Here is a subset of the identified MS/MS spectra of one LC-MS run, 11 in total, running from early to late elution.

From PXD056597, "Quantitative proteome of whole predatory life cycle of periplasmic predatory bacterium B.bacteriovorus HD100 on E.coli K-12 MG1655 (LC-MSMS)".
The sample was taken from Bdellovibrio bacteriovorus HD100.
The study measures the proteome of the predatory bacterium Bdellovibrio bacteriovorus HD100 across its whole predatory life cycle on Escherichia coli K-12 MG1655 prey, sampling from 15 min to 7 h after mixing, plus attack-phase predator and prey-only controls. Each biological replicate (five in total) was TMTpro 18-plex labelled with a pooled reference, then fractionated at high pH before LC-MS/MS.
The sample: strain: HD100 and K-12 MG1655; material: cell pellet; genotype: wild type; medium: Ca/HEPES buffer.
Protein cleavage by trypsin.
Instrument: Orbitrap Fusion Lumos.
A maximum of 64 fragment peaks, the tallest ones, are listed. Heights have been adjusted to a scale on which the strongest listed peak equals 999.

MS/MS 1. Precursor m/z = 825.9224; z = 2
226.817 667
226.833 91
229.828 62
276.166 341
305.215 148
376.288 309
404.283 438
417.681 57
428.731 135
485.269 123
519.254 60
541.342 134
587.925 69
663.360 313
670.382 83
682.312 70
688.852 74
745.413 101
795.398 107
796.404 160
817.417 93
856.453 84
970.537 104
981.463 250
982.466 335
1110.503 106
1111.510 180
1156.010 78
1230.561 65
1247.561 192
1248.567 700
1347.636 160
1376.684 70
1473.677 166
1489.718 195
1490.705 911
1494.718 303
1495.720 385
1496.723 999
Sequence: [TMTpro]-VHEGELYNETR (0.99)
Residues the ladder does not order: G4-E5, N8-E9, T10-R11
Interpreted peaks:
226.817 667 unassigned
226.833 91 unassigned
229.828 62 unassigned
276.166 341 y2+
305.215 148 whole tag
376.288 309 a1+
404.283 438 b1+
417.681 57 unassigned
428.731 135 b5++
485.269 123 b6++
519.254 60 y4+
541.342 134 b2+
587.925 69 unassigned
663.360 313 unassigned
670.382 83 b3+
682.312 70 y5+
688.852 74 unassigned
745.413 101 unassigned
795.398 107 y6+
796.404 160 unassigned
817.417 93 precursor-NH3++
856.453 84 b5+
970.537 104 unassigned
981.463 250 y8+
982.466 335 unassigned
1110.503 106 y9+
1111.510 180 unassigned
1156.010 78 unassigned
1230.561 65 unassigned
1247.561 192 y10+
1248.567 700 unassigned
1347.636 160 unassigned
1376.684 70 unassigned
1473.677 166 unassigned
1489.718 195 unassigned
1490.705 911 unassigned
1494.718 303 unassigned
1495.720 385 unassigned
1496.723 999 unassigned

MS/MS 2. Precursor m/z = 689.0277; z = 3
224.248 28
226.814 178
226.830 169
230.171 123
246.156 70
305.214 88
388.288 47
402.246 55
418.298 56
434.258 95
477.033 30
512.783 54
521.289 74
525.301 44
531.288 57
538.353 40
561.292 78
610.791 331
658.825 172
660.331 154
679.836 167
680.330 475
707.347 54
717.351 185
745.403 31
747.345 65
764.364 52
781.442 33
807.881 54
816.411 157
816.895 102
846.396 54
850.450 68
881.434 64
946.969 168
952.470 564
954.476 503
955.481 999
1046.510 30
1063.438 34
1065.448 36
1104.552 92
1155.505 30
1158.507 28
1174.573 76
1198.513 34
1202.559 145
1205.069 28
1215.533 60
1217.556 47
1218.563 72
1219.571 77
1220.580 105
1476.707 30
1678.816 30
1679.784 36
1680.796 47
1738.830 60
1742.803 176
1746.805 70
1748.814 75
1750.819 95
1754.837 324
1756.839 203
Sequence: [TMTpro]-ESLSERDYENSK[TMTpro] (0.90)
Residues the ladder does not order: L3-E5, R6-D7
Interpreted peaks:
224.248 28 unassigned
226.814 178 unassigned
226.830 169 unassigned
230.171 123 unassigned
246.156 70 unassigned
305.214 88 whole tag
388.288 47 unassigned
402.246 55 unassigned
418.298 56 unassigned
434.258 95 b1+
477.033 30 unassigned
512.783 54 unassigned
521.289 74 b2+
525.301 44 unassigned
531.288 57 unassigned
538.353 40 y2+
561.292 78 b7++
610.791 331 unassigned
658.825 172 unassigned
660.331 154 unassigned
679.836 167 unassigned
680.330 475 unassigned
707.347 54 b9++
717.351 185 unassigned
745.403 31 unassigned
747.345 65 unassigned
764.364 52 b10++
781.442 33 y4+
807.881 54 b11++
816.411 157 y11++
816.895 102 unassigned
846.396 54 unassigned
850.450 68 b5+
881.434 64 unassigned
946.969 168 unassigned
952.470 564 unassigned
954.476 503 unassigned
955.481 999 unassigned
1046.510 30 unassigned
1063.438 34 unassigned
1065.448 36 unassigned
1104.552 92 b7-NH3+
1155.505 30 unassigned
1158.507 28 unassigned
1174.573 76 unassigned
1198.513 34 unassigned
1202.559 145 unassigned
1205.069 28 unassigned
1215.533 60 unassigned
1217.556 47 unassigned
1218.563 72 unassigned
1219.571 77 unassigned
1220.580 105 unassigned
1476.707 30 unassigned
1678.816 30 unassigned
1679.784 36 unassigned
1680.796 47 unassigned
1738.830 60 unassigned
1742.803 176 unassigned
1746.805 70 unassigned
1748.814 75 unassigned
1750.819 95 unassigned
1754.837 324 unassigned
1756.839 203 unassigned

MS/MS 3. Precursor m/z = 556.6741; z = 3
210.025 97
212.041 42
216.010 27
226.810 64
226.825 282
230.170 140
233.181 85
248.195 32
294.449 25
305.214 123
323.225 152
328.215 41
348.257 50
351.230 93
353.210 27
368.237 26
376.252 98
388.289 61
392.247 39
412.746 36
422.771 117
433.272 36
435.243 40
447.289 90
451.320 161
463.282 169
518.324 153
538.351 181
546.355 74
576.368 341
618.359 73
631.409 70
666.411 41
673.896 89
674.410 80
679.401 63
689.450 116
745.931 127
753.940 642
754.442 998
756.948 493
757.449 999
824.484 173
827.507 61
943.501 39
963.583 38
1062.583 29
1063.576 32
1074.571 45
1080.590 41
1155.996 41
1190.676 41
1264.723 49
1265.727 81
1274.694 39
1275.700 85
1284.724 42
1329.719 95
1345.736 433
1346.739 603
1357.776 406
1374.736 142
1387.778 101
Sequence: [TMTpro]-AAAIGRPFEK[TMTpro] (0.90)
Residues the ladder does not order: G5-R6, P7-E9
Interpreted peaks:
210.025 97 unassigned
212.041 42 unassigned
216.010 27 unassigned
226.810 64 unassigned
226.825 282 unassigned
230.170 140 unassigned
233.181 85 unassigned
248.195 32 unassigned
294.449 25 unassigned
305.214 123 whole tag
323.225 152 unassigned
328.215 41 unassigned
348.257 50 a1+
351.230 93 unassigned
353.210 27 unassigned
368.237 26 unassigned
376.252 98 b1+
388.289 61 unassigned
392.247 39 unassigned
412.746 36 y4++
422.771 117 b6++
433.272 36 unassigned
435.243 40 unassigned
447.289 90 b2+
451.320 161 y1+
463.282 169 unassigned
518.324 153 b3+
538.351 181 unassigned
546.355 74 unassigned
576.368 341 unassigned
618.359 73 unassigned
631.409 70 b4+
666.411 41 unassigned
673.896 89 unassigned
674.410 80 unassigned
679.401 63 unassigned
689.450 116 unassigned
745.931 127 unassigned
753.940 642 unassigned
754.442 998 unassigned
756.948 493 unassigned
757.449 999 unassigned
824.484 173 y4+
827.507 61 b6-NH3+
943.501 39 unassigned
963.583 38 unassigned
1062.583 29 unassigned
1063.576 32 unassigned
1074.571 45 unassigned
1080.590 41 unassigned
1155.996 41 unassigned
1190.676 41 unassigned
1264.723 49 unassigned
1265.727 81 unassigned
1274.694 39 unassigned
1275.700 85 unassigned
1284.724 42 unassigned
1329.719 95 unassigned
1345.736 433 unassigned
1346.739 603 unassigned
1357.776 406 unassigned
1374.736 142 unassigned
1387.778 101 unassigned

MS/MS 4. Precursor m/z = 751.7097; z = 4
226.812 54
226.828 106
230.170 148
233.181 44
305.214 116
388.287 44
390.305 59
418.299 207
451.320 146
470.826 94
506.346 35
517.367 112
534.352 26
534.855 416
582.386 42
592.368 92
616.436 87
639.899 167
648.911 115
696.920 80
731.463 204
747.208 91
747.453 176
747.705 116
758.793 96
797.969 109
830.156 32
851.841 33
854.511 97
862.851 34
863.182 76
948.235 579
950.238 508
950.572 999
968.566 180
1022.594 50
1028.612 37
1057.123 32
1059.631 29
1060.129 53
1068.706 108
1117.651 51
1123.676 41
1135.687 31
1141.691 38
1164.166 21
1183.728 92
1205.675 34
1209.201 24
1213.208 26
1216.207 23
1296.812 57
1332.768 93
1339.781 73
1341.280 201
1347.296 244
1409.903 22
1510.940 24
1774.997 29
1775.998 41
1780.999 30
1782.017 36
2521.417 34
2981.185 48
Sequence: [TMTpro]-IVVDK[TMTpro]DNTTIIDGAGK[TMTpro]K[TMTpro] (0.99)
Residues the ladder does not order: G15-K16
Interpreted peaks:
226.812 54 unassigned
226.828 106 unassigned
230.170 148 unassigned
233.181 44 unassigned
305.214 116 whole tag
388.287 44 unassigned
390.305 59 a1+
418.299 207 b1+
451.320 146 y1+
470.826 94 y3++
506.346 35 y4++
517.367 112 b2+
534.352 26 unassigned
534.855 416 y5++
582.386 42 b5++
592.368 92 y6++
616.436 87 b3+
639.899 167 b6++
648.911 115 y7++
696.920 80 b7++
731.463 204 b4+
747.208 91 precursor-H2O++++
747.453 176 precursor-H2O++++ isotope
747.705 116 precursor-H2O++++ 2nd isotope
758.793 96 unassigned
797.969 109 b9++
830.156 32 unassigned
851.841 33 b16+++
854.511 97 b10++
862.851 34 y16+++
863.182 76 y16+++ isotope
948.235 579 unassigned
950.238 508 unassigned
950.572 999 unassigned
968.566 180 b12++
1022.594 50 unassigned
1028.612 37 unassigned
1057.123 32 unassigned
1059.631 29 unassigned
1060.129 53 unassigned
1068.706 108 y5+
1117.651 51 unassigned
1123.676 41 unassigned
1135.687 31 unassigned
1141.691 38 unassigned
1164.166 21 unassigned
1183.728 92 y6+
1205.675 34 unassigned
1209.201 24 unassigned
1213.208 26 unassigned
1216.207 23 unassigned
1296.812 57 y7+
1332.768 93 unassigned
1339.781 73 unassigned
1341.280 201 unassigned
1347.296 244 unassigned
1409.903 22 y8+
1510.940 24 y9+
1774.997 29 unassigned
1775.998 41 unassigned
1780.999 30 unassigned
1782.017 36 unassigned
2521.417 34 unassigned
2981.185 48 unassigned

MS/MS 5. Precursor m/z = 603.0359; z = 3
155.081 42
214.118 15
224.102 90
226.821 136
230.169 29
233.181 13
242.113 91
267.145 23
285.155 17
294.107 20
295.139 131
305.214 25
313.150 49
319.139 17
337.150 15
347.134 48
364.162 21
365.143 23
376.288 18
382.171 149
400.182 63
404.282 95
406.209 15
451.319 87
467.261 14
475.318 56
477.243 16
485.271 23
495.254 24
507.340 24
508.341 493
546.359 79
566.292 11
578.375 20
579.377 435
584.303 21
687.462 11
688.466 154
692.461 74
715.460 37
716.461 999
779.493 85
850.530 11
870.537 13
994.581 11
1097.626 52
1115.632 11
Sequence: [TMTpro]-VAAGIPGSASLAGK[TMTpro] (0.99)
Residues the ladder does not order: G4-I5
Interpreted peaks:
155.081 42 internal PG
214.118 15 unassigned
224.102 90 internal PGS-H2O
226.821 136 unassigned
230.169 29 unassigned
233.181 13 unassigned
242.113 91 internal PGS
267.145 23 unassigned
285.155 17 unassigned
294.107 20 unassigned
295.139 131 unassigned
305.214 25 whole tag
313.150 49 internal PGSA
319.139 17 unassigned
337.150 15 unassigned
347.134 48 unassigned
364.162 21 unassigned
365.143 23 unassigned
376.288 18 a1+
382.171 149 unassigned
400.182 63 internal PGSAS
404.282 95 b1+
406.209 15 unassigned
451.319 87 y1+
467.261 14 unassigned
475.318 56 b2+
477.243 16 unassigned
485.271 23 unassigned
495.254 24 unassigned
507.340 24 unassigned
508.341 493 y2+
546.359 79 b3+
566.292 11 unassigned
578.375 20 unassigned
579.377 435 y3+
584.303 21 unassigned
687.462 11 unassigned
688.466 154 a5+
692.461 74 y4+
715.460 37 unassigned
716.461 999 b5+
779.493 85 y5+
850.530 11 y6+
870.537 13 b7+
994.581 11 y8+
1097.626 52 b10-H2O+
1115.632 11 b10+

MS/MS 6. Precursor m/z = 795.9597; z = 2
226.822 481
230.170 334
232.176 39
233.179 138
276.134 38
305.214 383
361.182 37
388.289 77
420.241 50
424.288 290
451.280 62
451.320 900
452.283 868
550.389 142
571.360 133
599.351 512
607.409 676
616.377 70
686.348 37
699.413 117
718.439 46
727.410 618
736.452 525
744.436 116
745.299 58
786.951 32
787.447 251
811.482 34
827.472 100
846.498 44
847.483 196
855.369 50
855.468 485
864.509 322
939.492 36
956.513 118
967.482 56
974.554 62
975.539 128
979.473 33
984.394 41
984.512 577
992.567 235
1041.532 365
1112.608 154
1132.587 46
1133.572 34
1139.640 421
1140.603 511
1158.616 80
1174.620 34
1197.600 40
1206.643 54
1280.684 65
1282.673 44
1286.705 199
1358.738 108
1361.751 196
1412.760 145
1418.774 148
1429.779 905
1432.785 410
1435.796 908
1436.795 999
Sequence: [TMTpro]-FFQQEGVK[TMTpro] (0.99)
Residues the ladder does not order: none
Interpreted peaks:
226.822 481 unassigned
230.170 334 unassigned
232.176 39 unassigned
233.179 138 unassigned
276.134 38 internal FQ
305.214 383 whole tag
361.182 37 unassigned
388.289 77 unassigned
420.241 50 unassigned
424.288 290 a1+
451.280 62 unassigned
451.320 900 y1+
452.283 868 b1+
550.389 142 y2+
571.360 133 a2+
599.351 512 b2+
607.409 676 y3+
616.377 70 unassigned
686.348 37 unassigned
699.413 117 a3+
718.439 46 y4-H2O+
727.410 618 b3+
736.452 525 y4+
744.436 116 unassigned
745.299 58 unassigned
786.951 32 precursor-H2O++
787.447 251 precursor-NH3++
811.482 34 unassigned
827.472 100 a4+
846.498 44 y5-H2O+
847.483 196 y5-NH3+
855.369 50 unassigned
855.468 485 b4+
864.509 322 y5+
939.492 36 unassigned
956.513 118 a5+
967.482 56 b5-NH3+
974.554 62 y6-H2O+
975.539 128 y6-NH3+
979.473 33 unassigned
984.394 41 unassigned
984.512 577 b5+
992.567 235 y6+
1041.532 365 b6+
1112.608 154 a7+
1132.587 46 unassigned
1133.572 34 unassigned
1139.640 421 y7+
1140.603 511 b7+
1158.616 80 unassigned
1174.620 34 unassigned
1197.600 40 unassigned
1206.643 54 unassigned
1280.684 65 unassigned
1282.673 44 unassigned
1286.705 199 unassigned
1358.738 108 unassigned
1361.751 196 unassigned
1412.760 145 unassigned
1418.774 148 unassigned
1429.779 905 unassigned
1432.785 410 unassigned
1435.796 908 unassigned
1436.795 999 unassigned

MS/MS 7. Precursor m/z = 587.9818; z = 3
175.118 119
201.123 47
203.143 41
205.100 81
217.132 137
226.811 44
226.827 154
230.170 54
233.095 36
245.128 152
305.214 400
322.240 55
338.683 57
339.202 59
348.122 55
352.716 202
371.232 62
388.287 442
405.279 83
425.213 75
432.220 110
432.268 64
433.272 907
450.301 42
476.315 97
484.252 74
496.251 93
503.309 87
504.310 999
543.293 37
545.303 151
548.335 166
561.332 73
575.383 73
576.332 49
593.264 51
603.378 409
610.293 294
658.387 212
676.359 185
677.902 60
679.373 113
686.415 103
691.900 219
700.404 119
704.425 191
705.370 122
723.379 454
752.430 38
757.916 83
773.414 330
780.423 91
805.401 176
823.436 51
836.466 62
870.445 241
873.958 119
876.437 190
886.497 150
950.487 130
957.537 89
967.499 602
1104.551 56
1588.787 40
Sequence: [TMTpro]-QQDEALDLLQER (0.99)
Residues the ladder does not order: Q10-E11
Interpreted peaks:
175.118 119 y1+
201.123 47 unassigned
203.143 41 unassigned
205.100 81 unassigned
217.132 137 unassigned
226.811 44 unassigned
226.827 154 unassigned
230.170 54 unassigned
233.095 36 unassigned
245.128 152 unassigned
305.214 400 whole tag
322.240 55 unassigned
338.683 57 unassigned
339.202 59 unassigned
348.122 55 unassigned
352.716 202 unassigned
371.232 62 unassigned
388.287 442 unassigned
405.279 83 a1+
425.213 75 unassigned
432.220 110 y3+
432.268 64 unassigned
433.272 907 b1+
450.301 42 unassigned
476.315 97 unassigned
484.252 74 unassigned
496.251 93 unassigned
503.309 87 unassigned
504.310 999 unassigned
543.293 37 unassigned
545.303 151 y4+
548.335 166 unassigned
561.332 73 b2+
575.383 73 unassigned
576.332 49 unassigned
593.264 51 unassigned
603.378 409 unassigned
610.293 294 unassigned
658.387 212 y5+
676.359 185 b3+
677.902 60 unassigned
679.373 113 unassigned
686.415 103 unassigned
691.900 219 unassigned
700.404 119 unassigned
704.425 191 unassigned
705.370 122 unassigned
723.379 454 unassigned
752.430 38 unassigned
757.916 83 unassigned
773.414 330 y6+
780.423 91 unassigned
805.401 176 b4+
823.436 51 unassigned
836.466 62 unassigned
870.445 241 unassigned
873.958 119 unassigned
876.437 190 b5+
886.497 150 y7+
950.487 130 unassigned
957.537 89 y8+
967.499 602 unassigned
1104.551 56 b7+
1588.787 40 unassigned

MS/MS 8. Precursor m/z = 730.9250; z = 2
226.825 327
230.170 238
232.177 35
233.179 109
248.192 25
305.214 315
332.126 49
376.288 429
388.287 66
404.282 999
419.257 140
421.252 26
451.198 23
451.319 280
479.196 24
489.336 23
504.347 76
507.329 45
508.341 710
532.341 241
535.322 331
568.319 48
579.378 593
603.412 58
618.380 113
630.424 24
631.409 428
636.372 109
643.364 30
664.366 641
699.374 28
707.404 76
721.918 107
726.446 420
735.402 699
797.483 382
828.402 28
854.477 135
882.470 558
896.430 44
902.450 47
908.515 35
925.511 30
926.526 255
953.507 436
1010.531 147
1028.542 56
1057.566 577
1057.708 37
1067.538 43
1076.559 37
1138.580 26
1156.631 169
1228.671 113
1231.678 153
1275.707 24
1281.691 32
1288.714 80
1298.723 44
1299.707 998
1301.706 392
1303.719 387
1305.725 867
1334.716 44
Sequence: [TMTpro]-VMEAFAGK[TMTpro] (0.99)
Residues the ladder does not order: none
Interpreted peaks:
226.825 327 unassigned
230.170 238 unassigned
232.177 35 unassigned
233.179 109 unassigned
248.192 25 unassigned
305.214 315 whole tag
332.126 49 internal MEA
376.288 429 a1+
388.287 66 unassigned
404.282 999 b1+
419.257 140 unassigned
421.252 26 unassigned
451.198 23 unassigned
451.319 280 y1+
479.196 24 internal MEAF
489.336 23 unassigned
504.347 76 unassigned
507.329 45 a2+
508.341 710 y2+
532.341 241 unassigned
535.322 331 b2+
568.319 48 unassigned
579.378 593 y3+
603.412 58 unassigned
618.380 113 unassigned
630.424 24 unassigned
631.409 428 unassigned
636.372 109 a3+
643.364 30 unassigned
664.366 641 b3+
699.374 28 unassigned
707.404 76 a4+
721.918 107 precursor-H2O++
726.446 420 y4+
735.402 699 b4+
797.483 382 y5+
828.402 28 unassigned
854.477 135 a5+
882.470 558 b5+
896.430 44 unassigned
902.450 47 unassigned
908.515 35 y6-H2O+
925.511 30 a6+
926.526 255 y6+
953.507 436 b6+
1010.531 147 b7+
1028.542 56 unassigned
1057.566 577 y7+
1057.708 37 unassigned
1067.538 43 unassigned
1076.559 37 unassigned
1138.580 26 unassigned
1156.631 169 unassigned
1228.671 113 unassigned
1231.678 153 unassigned
1275.707 24 unassigned
1281.691 32 unassigned
1288.714 80 unassigned
1298.723 44 unassigned
1299.707 998 unassigned
1301.706 392 unassigned
1303.719 387 unassigned
1305.725 867 unassigned
1334.716 44 unassigned

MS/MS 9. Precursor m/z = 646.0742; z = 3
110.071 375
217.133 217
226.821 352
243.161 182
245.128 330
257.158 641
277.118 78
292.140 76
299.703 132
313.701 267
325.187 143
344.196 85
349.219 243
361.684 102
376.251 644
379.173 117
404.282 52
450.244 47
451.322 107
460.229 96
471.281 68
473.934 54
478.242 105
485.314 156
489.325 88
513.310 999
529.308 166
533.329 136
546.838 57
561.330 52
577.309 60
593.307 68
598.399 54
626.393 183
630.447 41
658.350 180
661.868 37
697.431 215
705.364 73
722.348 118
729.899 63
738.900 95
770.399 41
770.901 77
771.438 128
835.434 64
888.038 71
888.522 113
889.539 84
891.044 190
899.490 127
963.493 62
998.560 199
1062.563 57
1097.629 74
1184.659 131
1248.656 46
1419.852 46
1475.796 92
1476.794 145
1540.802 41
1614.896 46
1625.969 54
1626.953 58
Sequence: [TMTpro]-VLIVDDSAVIRK[TMTpro] (0.90)
Residues the ladder does not order: V4-D5, S7-R11
Interpreted peaks:
110.071 375 unassigned
217.133 217 unassigned
226.821 352 unassigned
243.161 182 unassigned
245.128 330 unassigned
257.158 641 unassigned
277.118 78 unassigned
292.140 76 unassigned
299.703 132 unassigned
313.701 267 unassigned
325.187 143 unassigned
344.196 85 unassigned
349.219 243 unassigned
361.684 102 unassigned
376.251 644 unassigned
379.173 117 unassigned
404.282 52 b1+
450.244 47 unassigned
451.322 107 y1+
460.229 96 unassigned
471.281 68 unassigned
473.934 54 unassigned
478.242 105 unassigned
485.314 156 unassigned
489.325 88 y6++
513.310 999 unassigned
529.308 166 unassigned
533.329 136 unassigned
546.838 57 y7++
561.330 52 unassigned
577.309 60 unassigned
593.307 68 unassigned
598.399 54 unassigned
626.393 183 unassigned
630.447 41 b3+
658.350 180 unassigned
661.868 37 unassigned
697.431 215 unassigned
705.364 73 unassigned
722.348 118 unassigned
729.899 63 unassigned
738.900 95 unassigned
770.399 41 unassigned
770.901 77 unassigned
771.438 128 unassigned
835.434 64 unassigned
888.038 71 unassigned
888.522 113 unassigned
889.539 84 unassigned
891.044 190 unassigned
899.490 127 unassigned
963.493 62 unassigned
998.560 199 unassigned
1062.563 57 unassigned
1097.629 74 unassigned
1184.659 131 unassigned
1248.656 46 unassigned
1419.852 46 y10+
1475.796 92 unassigned
1476.794 145 unassigned
1540.802 41 unassigned
1614.896 46 unassigned
1625.969 54 unassigned
1626.953 58 unassigned
Likely interfering peptide: [TMTpro]-AHLAPFVPGHSVVQIEGM[Oxidation]LTR, charge 4, m/z 645.61; its peaks: b2+ 513.310, y5+ 593.307, b3+ 626.393, b4+ 697.431, y6+ 722.348, y7+ 835.434, y8+ 963.493, y9+ 1062.563, y11+ 1248.656

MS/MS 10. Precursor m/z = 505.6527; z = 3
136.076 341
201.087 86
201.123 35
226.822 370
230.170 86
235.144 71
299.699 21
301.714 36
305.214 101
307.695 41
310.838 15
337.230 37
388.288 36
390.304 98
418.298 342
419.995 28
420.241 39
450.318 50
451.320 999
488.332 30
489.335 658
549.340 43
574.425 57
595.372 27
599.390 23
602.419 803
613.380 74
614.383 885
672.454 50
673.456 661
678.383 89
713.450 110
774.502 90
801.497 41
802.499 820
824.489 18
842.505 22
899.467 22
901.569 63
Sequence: [TMTpro]-IALAEVYK[TMTpro] (0.99)
Residues the ladder does not order: none
Interpreted peaks:
136.076 341 Imm-Y
201.087 86 internal AE
201.123 35 unassigned
226.822 370 unassigned
230.170 86 unassigned
235.144 71 unassigned
299.699 21 unassigned
301.714 36 unassigned
305.214 101 whole tag
307.695 41 y2++
310.838 15 unassigned
337.230 37 unassigned
388.288 36 unassigned
390.304 98 a1+
418.298 342 b1+
419.995 28 unassigned
420.241 39 unassigned
450.318 50 unassigned
451.320 999 y1+
488.332 30 unassigned
489.335 658 b2+
549.340 43 unassigned
574.425 57 a3+
595.372 27 unassigned
599.390 23 unassigned
602.419 803 b3+
613.380 74 unassigned
614.383 885 y2+
672.454 50 unassigned
673.456 661 b4+
678.383 89 unassigned
713.450 110 y3+
774.502 90 a5+
801.497 41 unassigned
802.499 820 b5+
824.489 18 y4-H2O+
842.505 22 unassigned
899.467 22 unassigned
901.569 63 b6+

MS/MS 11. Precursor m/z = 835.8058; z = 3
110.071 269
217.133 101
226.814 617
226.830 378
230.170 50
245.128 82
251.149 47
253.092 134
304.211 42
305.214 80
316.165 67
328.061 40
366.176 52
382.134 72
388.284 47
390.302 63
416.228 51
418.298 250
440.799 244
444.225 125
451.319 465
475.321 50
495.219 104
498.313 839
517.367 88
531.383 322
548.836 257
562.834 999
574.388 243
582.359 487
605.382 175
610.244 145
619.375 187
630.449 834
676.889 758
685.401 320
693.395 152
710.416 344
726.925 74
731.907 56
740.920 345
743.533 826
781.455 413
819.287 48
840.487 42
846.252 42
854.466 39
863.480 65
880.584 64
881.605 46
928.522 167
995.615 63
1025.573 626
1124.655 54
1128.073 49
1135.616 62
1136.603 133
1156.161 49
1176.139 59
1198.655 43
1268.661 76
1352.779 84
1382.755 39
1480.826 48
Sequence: [TMTpro]-LIVIHDEIDQPFAQMK[TMTpro] (0.99)
Residues the ladder does not order: none
Interpreted peaks:
110.071 269 Imm-H
217.133 101 internal PF-CO
226.814 617 unassigned
226.830 378 unassigned
230.170 50 unassigned
245.128 82 internal PF
251.149 47 internal IH
253.092 134 internal HD
304.211 42 unassigned
305.214 80 whole tag
316.165 67 internal PFA
328.061 40 unassigned
366.176 52 internal IHD
382.134 72 internal HDE
388.284 47 unassigned
390.302 63 a1+
416.228 51 unassigned
418.298 250 b1+
440.799 244 b5++
444.225 125 internal QPFA
451.319 465 y1+
475.321 50 unassigned
495.219 104 internal IHDE
498.313 839 b6++
517.367 88 unassigned
531.383 322 b2+
548.836 257 unassigned
562.834 999 b7++
574.388 243 unassigned
582.359 487 y2+
605.382 175 unassigned
610.244 145 unassigned
619.375 187 b8++
630.449 834 b3+
676.889 758 b9++
685.401 320 unassigned
693.395 152 y3-NH3+
710.416 344 y3+
726.925 74 unassigned
731.907 56 b10-H2O++
740.920 345 b10++
743.533 826 b4+
781.455 413 y4+
819.287 48 unassigned
840.487 42 unassigned
846.252 42 unassigned
854.466 39 b12-NH3++
863.480 65 unassigned
880.584 64 b5+
881.605 46 unassigned
928.522 167 y5+
995.615 63 b6+
1025.573 626 y6+
1124.655 54 b7+
1128.073 49 unassigned
1135.616 62 unassigned
1136.603 133 y7-NH3+
1156.161 49 unassigned
1176.139 59 unassigned
1198.655 43 unassigned
1268.661 76 y8+
1352.779 84 b9+
1382.755 39 unassigned
1480.826 48 b10+